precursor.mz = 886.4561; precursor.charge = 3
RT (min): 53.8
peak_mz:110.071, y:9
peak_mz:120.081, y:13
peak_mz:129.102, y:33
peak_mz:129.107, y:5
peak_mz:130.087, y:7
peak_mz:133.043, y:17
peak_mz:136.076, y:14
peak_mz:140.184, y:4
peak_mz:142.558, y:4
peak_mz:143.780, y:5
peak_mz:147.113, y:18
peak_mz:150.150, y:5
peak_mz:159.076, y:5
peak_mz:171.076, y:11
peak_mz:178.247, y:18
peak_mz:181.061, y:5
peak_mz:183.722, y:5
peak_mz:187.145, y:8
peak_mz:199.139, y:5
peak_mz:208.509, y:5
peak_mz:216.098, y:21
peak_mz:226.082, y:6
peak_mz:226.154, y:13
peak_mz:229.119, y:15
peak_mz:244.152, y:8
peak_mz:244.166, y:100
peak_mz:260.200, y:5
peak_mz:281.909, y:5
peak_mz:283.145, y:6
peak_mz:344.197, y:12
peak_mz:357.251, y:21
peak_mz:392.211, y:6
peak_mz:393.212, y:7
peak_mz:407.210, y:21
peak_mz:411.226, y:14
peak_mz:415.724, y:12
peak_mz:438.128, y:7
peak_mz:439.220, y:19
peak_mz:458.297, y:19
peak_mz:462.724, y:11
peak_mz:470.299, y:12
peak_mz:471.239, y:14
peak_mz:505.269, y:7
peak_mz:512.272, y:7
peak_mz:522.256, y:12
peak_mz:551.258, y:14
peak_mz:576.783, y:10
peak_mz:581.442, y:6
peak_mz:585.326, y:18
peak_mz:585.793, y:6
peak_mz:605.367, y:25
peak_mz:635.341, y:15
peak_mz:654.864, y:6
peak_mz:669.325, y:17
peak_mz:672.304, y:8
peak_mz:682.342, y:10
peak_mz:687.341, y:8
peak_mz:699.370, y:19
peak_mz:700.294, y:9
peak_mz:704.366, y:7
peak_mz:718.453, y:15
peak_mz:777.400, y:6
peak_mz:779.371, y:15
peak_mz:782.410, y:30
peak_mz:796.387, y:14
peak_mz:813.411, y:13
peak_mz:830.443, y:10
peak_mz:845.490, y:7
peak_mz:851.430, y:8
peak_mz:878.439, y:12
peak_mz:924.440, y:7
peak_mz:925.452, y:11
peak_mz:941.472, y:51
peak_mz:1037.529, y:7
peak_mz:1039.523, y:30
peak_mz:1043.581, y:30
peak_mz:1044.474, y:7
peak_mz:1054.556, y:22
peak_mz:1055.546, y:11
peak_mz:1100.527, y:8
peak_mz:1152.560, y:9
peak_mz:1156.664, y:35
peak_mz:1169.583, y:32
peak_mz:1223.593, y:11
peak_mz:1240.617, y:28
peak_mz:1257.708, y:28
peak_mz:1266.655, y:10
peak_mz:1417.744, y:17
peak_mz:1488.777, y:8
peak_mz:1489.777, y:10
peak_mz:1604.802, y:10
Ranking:
* KLDLDNNQLDAC[Carbamidomethyl]TIN[Ammonia-loss]DILFTIPK: 70%
Measured neutral mass: 2656.346 Da
Peak identities: 147.11 [y_1 +K]; 244.17 [y_2 +P]; 357.25 [y_3 +I]; 458.30 [y_4 +T]; 605.37 [y_5 +F]; 718.45 [y_6 +L]; 1043.58 [y_9 +N[Ammonia-loss]DI]; 1156.66 [y_10 +I]; 1257.71 [y_11 +T]; 1417.74 [y_12 +C[Carbamidomethyl]]; 1488.78 [y_13 +A]; 470.30 [b_4]; 585.33 [b_5 +D]; 699.37 [b_6 +N]; 813.41 [b_7 +N]; 407.21 [b_7^2+]; 941.47 [b_8 +Q]; 471.24 [b_8^2+]; 1054.56 [b_9 +L]; 1169.58 [b_10 +D]; 1240.62 [b_11 +A]; 1100.53 [b_19^2+]; 129.10 [y_1-H2O]; 130.09 [y_1-NH3]; 226.15 [y_2-H2O]; 682.34 [b_6-NH3]; 796.39 [b_7-NH3]; 924.44 [b_8-NH3]; 462.72 [b_8-NH3^2+]; 1037.53 [b_9-NH3]; 1152.56 [b_10-NH3]; 576.78 [b_10-NH3^2+]; 1223.59 [b_11-NH3]; 229.12 [int LD]; 439.22 [int IN[Ammonia-loss]DI]; 120.08 [imm. F]; 133.04 [imm. C(cam)]; 1489.78 [y_13 iso1]

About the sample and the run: Biological source: Prevotella intermedia ATCC 25611 = DSM 20706. The sample: strain: ATCC 25611. Enzyme used for proteolysis: trypsin. Spectra from Orbitrap Fusion Lumos.